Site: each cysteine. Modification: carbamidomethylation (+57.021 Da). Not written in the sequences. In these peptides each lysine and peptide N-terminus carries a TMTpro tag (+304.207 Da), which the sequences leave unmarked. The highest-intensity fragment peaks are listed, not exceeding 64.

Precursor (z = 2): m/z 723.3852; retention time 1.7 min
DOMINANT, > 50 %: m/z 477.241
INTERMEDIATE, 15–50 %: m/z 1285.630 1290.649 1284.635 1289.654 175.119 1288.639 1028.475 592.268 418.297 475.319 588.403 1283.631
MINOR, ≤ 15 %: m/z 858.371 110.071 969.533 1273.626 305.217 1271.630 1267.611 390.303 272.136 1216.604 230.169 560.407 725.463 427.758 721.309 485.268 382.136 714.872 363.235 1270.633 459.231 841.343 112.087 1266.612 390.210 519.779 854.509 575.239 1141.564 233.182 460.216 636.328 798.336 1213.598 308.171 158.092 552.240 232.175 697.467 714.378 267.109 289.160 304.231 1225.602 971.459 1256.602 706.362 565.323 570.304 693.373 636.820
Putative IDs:
1) LGIHEDSTNR: 99%
Modifications: only the fixed ones
Share of listed intensity explained: 58%
Backbone bonds with an ion: 9 of 9
From protein: Heat shock protein HSP 90-beta (HSP90AB1, P08238)
Measured neutral mass: 1444.756 Da
Fragment annotation: y1 175.12, y2 289.16, y3 390.21, y4 477.24, y5 592.27, y6 721.31, y7 858.37, y8 971.46, y9 1028.48, b1 418.30, b2 475.32, b3 588.40, b4 725.46, b5 854.51, b5++ 427.76, b6 969.53, b6++ 485.27, b9++ 636.33, y1-NH3 158.09, y2-NH3 272.14, y4-H2O 459.23, y4-NH3 460.22, y5-NH3 575.24, y7-NH3 841.34, b7-H2O++ 519.78, b8-H2O++ 570.30, a1 390.30, a3 560.41, a4 697.47, precursor-H2O++ 714.38, precursor-NH3++ 714.87, internal-HE 267.11, internal-GIH 308.17, internal-HED 382.14, imm. H 110.07, imm. R-NH3 112.09, intact tag 305.22

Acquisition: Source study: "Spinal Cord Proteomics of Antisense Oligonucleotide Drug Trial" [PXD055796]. Sample origin: Homo sapiens. Sample conditions: run type: fraction series; material: spinal cord tissue; extract: high-pH reversed-phase peptide fraction; fraction: 62. The protease used was trypsin. Acquisition details: instrument Orbitrap Astral, fragmentation HCD.